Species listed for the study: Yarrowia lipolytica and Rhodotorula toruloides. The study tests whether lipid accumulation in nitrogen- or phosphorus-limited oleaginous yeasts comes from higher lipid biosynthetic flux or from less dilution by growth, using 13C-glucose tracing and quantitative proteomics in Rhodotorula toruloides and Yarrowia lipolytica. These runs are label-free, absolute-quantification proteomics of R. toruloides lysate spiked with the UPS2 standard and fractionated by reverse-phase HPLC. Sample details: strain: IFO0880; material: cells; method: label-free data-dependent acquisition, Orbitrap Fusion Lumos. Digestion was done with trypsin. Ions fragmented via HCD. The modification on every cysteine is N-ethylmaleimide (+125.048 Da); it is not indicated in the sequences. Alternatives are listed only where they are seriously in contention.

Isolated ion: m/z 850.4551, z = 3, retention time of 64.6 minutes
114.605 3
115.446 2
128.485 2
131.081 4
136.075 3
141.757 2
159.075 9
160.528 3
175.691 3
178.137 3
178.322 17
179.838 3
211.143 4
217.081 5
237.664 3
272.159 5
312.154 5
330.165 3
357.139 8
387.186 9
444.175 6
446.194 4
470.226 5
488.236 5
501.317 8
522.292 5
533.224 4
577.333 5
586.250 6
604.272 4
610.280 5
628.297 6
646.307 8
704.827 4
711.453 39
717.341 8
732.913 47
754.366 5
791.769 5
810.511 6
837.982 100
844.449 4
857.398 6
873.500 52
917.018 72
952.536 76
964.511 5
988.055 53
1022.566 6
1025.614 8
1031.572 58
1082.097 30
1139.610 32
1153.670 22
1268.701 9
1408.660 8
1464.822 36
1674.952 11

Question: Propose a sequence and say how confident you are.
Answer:
  SAIDTSAASAPLPVDGASGAVPLPTRK | near certain, 99%

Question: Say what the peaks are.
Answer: 131.081: a2; 159.075: b2; 211.143: int(PL); 217.081: int(DT); 272.159: b3; 312.154: int(PVD); 330.165: int(IDT); 387.186: b4; 470.226: b5-H2O; 488.236: b5; 501.317: y4; 522.292: int(PLPVD); 577.333: y12++; 628.297: b7-H2O; 646.307: b7; 711.453: y6; 717.341: b8; 732.913: y15++; 837.982: y17++; 844.449: parent-H2O+++; 857.398: b10-H2O; 873.500: y18++; 917.018: y19++; 952.536: y20++; 988.055: y21++; 1022.566: y22-H2O++; 1025.614: y10; 1031.572: y22++; 1082.097: y23++; 1139.610: y24++; 1153.670: y12; 1268.701: y13; 1464.822: y15; 1674.952: y17

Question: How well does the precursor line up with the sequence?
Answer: The error is -2.4 ppm, given a calculated m/z of 850.4572.